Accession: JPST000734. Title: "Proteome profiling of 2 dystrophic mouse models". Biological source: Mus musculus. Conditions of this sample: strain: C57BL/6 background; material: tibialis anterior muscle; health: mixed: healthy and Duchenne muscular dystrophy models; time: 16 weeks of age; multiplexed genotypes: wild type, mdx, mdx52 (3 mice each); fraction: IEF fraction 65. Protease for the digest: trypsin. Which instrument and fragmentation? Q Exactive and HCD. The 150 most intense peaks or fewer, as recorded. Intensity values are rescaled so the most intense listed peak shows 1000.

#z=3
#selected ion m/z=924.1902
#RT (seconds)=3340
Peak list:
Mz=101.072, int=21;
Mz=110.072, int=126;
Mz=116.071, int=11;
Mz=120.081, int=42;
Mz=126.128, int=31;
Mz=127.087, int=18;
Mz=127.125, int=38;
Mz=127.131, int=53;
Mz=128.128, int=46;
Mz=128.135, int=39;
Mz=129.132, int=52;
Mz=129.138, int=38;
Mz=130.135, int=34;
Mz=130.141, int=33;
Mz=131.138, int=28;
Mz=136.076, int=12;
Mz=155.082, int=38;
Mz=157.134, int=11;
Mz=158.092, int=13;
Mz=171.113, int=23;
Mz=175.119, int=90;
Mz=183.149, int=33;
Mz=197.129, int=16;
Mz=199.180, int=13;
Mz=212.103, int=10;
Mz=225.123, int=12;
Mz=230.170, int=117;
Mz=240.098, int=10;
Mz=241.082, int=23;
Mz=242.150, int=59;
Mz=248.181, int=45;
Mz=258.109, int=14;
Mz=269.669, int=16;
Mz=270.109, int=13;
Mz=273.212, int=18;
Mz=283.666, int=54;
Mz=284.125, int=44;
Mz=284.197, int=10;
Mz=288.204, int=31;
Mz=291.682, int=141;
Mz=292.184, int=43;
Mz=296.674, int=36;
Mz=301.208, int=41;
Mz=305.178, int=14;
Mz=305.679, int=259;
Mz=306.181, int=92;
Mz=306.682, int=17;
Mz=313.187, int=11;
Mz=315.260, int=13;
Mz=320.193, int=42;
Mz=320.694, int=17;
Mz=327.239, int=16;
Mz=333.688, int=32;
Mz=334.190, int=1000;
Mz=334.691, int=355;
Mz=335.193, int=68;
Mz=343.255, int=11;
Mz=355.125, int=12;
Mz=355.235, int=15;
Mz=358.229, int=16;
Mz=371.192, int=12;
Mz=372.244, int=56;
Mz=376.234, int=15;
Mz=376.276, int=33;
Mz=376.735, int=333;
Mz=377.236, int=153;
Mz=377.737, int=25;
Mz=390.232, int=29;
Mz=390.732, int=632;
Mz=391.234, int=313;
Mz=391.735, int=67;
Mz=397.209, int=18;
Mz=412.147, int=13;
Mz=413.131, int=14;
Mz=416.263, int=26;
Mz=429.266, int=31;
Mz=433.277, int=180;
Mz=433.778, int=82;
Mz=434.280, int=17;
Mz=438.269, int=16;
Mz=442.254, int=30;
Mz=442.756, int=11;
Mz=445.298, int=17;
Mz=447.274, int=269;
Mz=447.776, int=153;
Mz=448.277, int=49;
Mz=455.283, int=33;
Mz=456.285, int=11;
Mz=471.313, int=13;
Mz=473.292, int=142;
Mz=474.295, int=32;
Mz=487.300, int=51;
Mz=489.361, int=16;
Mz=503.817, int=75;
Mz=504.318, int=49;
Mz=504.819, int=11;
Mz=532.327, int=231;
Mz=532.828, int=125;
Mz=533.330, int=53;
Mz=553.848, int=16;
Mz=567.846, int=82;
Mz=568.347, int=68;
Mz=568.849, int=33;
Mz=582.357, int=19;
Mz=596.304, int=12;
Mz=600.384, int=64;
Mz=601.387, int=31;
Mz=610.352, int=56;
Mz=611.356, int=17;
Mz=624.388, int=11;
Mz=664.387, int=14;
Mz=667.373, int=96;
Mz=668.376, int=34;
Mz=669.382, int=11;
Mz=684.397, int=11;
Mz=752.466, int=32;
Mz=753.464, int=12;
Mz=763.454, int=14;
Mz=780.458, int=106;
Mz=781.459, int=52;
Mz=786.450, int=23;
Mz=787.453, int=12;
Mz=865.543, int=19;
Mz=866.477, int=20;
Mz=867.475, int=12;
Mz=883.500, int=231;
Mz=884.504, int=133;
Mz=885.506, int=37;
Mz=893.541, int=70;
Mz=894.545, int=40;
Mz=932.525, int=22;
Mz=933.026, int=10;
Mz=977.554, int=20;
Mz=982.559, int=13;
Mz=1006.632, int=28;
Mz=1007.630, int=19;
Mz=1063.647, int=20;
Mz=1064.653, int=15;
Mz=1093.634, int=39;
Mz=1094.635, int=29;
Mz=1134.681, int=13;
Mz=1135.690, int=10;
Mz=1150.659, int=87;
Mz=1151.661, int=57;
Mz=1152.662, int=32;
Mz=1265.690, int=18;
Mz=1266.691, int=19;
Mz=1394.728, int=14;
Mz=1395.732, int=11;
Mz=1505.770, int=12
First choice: [+229.1629]-AATHGLILGALQEDGPLPGELAQLR with an M+1 precursor
Conf.: 90%
Next best: none found
Modifications: a TMT 6/10/11-plex tag on the N-terminus; Matched intensity: 81%; Cleavages seen: 22 of 24
Fragment annotation: 175.119 y(1); 288.204 y(2); 416.263 y(3); 487.300 y(4); 600.384 y(5); 786.450 y(7); 883.500 y(8); 442.254 y(8)^2+; 1093.634 y(10); 1150.659 y(11); 1265.690 y(12); 1394.728 y(13); 301.208 b(1); 372.244 b(2); 473.292 b(3); 610.352 b(4); 305.679 b(4)^2+; 667.373 b(5); 334.190 b(5)^2+; 780.458 b(6); 390.732 b(6)^2+; 893.541 b(7); 447.274 b(7)^2+; 1006.632 b(8); 503.817 b(8)^2+; 1063.647 b(9); 532.327 b(9)^2+; 1134.681 b(10); 567.846 b(10)^2+; 624.388 b(11)^2+; 158.092 y(1)-NH3; 866.477 y(8)-NH3; 1505.770 y(14)-NH3; 455.283 b(3)-H2O; 296.674 b(4)-H2O^2+; 438.269 b(7)-H2O^2+; 273.212 a(1); 445.298 a(3); 582.357 a(4); 752.466 a(6); 865.543 a(7); 127.087 int(GP-CO); 155.082 int(GP); 171.113 int(GL); 240.098 int(QE-H2O); 242.150 int(LQ); 258.109 int(QE); 270.109 int(DGP); 284.125 int(PGE); 284.197 int(GLI); 313.187 int(ALQ); 355.235 int(ILGA); 371.192 int(LQE); 397.209 int(LPGE); 596.304 int(PGELAQ); 101.072 immonium Q; 110.072 immonium H; 230.170 whole tag; 126.128 tag reporter; 127.125 tag reporter; 127.131 tag reporter; 128.128 tag reporter; 128.135 tag reporter; 129.132 tag reporter; 129.138 tag reporter; 130.135 tag reporter; 130.141 tag reporter; 131.138 tag reporter; 306.181 b(4)^2+ M+1; 306.682 b(4)^2+ M+2; 334.691 b(5)^2+ M+1; 335.193 b(5)^2+ M+2; 391.234 b(6)^2+ M+1; 391.735 b(6)^2+ M+2; 442.756 y(8)^2+ M+1; 447.776 b(7)^2+ M+1; 448.277 b(7)^2+ M+2; 456.285 b(3)-H2O M+1; 474.295 b(3) M+1; 504.318 b(8)^2+ M+1; 504.819 b(8)^2+ M+2; 532.828 b(9)^2+ M+1; 533.330 b(9)^2+ M+2; 568.347 b(10)^2+ M+1; 568.849 b(10)^2+ M+2; 601.387 y(5) M+1; 611.356 b(4) M+1; 668.376 b(5) M+1; 669.382 b(5) M+2; 753.464 a(6) M+1; 781.459 b(6) M+1; 787.453 y(7) M+1; 867.475 y(8)-NH3 M+1; 884.504 y(8) M+1; 885.506 y(8) M+2; 894.545 b(7) M+1; 1007.630 b(8) M+1; 1064.653 b(9) M+1; 1094.635 y(10) M+1; 1135.690 b(10) M+1; 1151.661 y(11) M+1; 1152.662 y(11) M+2; 1266.691 y(12) M+1; 1395.732 y(13) M+1